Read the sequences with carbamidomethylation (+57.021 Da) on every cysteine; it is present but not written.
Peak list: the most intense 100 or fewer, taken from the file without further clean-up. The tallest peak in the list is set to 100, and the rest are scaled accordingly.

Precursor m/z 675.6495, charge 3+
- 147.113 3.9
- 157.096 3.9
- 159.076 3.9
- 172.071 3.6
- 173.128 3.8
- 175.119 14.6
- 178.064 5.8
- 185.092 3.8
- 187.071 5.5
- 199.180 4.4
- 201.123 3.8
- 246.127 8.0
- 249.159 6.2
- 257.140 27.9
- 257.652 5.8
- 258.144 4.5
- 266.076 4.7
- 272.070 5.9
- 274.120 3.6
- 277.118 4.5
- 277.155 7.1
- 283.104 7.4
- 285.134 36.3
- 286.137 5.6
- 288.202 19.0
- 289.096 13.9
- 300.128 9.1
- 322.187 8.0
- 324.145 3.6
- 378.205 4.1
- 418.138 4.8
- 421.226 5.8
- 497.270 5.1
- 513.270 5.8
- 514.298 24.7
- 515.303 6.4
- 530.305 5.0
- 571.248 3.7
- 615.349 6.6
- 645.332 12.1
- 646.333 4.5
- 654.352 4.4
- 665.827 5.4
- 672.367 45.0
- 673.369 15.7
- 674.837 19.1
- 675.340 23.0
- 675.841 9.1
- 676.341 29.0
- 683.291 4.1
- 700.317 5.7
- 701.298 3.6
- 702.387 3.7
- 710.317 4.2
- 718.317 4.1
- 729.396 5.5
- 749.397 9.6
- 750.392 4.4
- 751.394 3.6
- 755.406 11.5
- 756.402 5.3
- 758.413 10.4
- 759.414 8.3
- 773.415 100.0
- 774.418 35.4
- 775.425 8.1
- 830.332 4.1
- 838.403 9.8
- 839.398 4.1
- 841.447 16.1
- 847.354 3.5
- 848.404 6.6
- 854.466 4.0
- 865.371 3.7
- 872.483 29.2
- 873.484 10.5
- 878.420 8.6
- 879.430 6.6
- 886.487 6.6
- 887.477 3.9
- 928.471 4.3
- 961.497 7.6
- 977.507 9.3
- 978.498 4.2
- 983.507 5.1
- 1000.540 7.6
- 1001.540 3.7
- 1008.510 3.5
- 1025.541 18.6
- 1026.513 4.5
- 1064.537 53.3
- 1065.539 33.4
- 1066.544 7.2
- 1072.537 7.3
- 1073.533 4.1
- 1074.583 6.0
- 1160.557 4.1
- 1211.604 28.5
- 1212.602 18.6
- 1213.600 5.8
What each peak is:
175.119	y1
288.202	y2
514.298	y4
257.652	y4++
615.349	y5
672.367	y6
773.415	y7
872.483	y8
1000.540	y9
1160.557	y10
172.071	b2
300.128	b3
865.371	b8
497.270	y4-NH3
654.352	y6-H2O
755.406	y7-H2O
378.205	y7-H2O++
854.466	y8-H2O
983.507	y9-NH3
283.104	b3-NH3
571.248	b6-H2O
718.317	b7-H2O
847.354	b8-H2O
258.144	internal VTG
418.138	internal ECQ
515.303	y4 iso1
673.369	y6 iso1
756.402	y7-H2O iso1
774.418	y7 iso1
775.425	y7 iso2
873.484	y8 iso1
1001.540	y9 iso1
Peptide: NGQSTTFECQVTGTPEIR
Conf.: 0.99
Elemental formula: C83H133N25O32S
Calculated monoisotopic mass: 2023.9269 Da
Intensity explained: 40%
Bonds covered: 11 of 17
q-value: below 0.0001
Source protein: Titin (Ttn, A2ASS6)
Neutral mass: 2023.927 Da
Apparently also in the isolation window: KHADSVAELGEQIDNLQR, 3+, precursor 675.01. Ions: y4 530.305, y5 645.332, y6 758.413, b8 838.403, b10 1008.510, y9 1072.537

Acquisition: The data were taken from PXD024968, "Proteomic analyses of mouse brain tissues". The sample under study is from Mus musculus. Peptides were generated by digestion with trypsin. Tandem mass spectra were obtained on Q Exactive HF by means of HCD fragmentation.